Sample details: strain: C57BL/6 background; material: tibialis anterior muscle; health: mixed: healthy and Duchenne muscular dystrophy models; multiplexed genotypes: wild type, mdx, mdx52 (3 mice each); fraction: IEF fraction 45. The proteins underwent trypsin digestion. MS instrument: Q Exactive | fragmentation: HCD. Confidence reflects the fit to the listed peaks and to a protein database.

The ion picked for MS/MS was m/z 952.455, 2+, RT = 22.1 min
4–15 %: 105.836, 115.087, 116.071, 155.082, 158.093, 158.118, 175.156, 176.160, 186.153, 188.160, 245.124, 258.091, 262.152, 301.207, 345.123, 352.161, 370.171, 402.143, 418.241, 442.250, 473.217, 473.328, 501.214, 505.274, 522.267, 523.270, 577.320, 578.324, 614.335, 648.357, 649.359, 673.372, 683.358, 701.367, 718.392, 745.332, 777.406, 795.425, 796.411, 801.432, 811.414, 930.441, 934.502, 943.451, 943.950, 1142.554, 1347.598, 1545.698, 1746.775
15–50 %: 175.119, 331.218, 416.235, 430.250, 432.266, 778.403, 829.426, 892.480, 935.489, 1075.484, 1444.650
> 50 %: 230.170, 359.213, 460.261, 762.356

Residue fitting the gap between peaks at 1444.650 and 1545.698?
Spacing 101.048 -> threonine (T), residue mass 101.048.

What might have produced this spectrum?
[TMT6plex]-ETPGSQPSEPC[Carbamidomethyl]SGVSR
Confidence in the match: firm, 99%

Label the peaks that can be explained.
359.213 b1, 230.170 cleaved tag, 460.261 b2, 762.356 y7, 331.218 a1, 1075.484 y10, 175.119 y1, 432.266 a2, 829.426 b6, 1444.650 y14, 701.367 b5, 1142.554 b9, 943.950 precursor-NH3²⁺, 614.335 b4, 258.091 internal PC[Carbamidomethyl], 801.432 a6, 943.451 precursor-H2O²⁺, 811.414 b6-H2O, 673.372 a5, 505.274 y5, 501.214 internal PC[Carbamidomethyl]SGV, 155.082 internal PG, 370.171 internal PGSQ, 442.250 b2-H2O, 158.093 y1-NH3, 745.332 y7-NH3, 1545.698 y15, 418.241 y4, 1347.598 y13, 683.358 b5-H2O, 245.124 y2-NH3, 402.143 internal PC[Carbamidomethyl]SG, 262.152 y2, 345.123 internal PC[Carbamidomethyl]S

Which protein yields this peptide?
Microtubule-associated protein 4 (Map4, P27546), residues 626 to 641.

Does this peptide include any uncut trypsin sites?
None.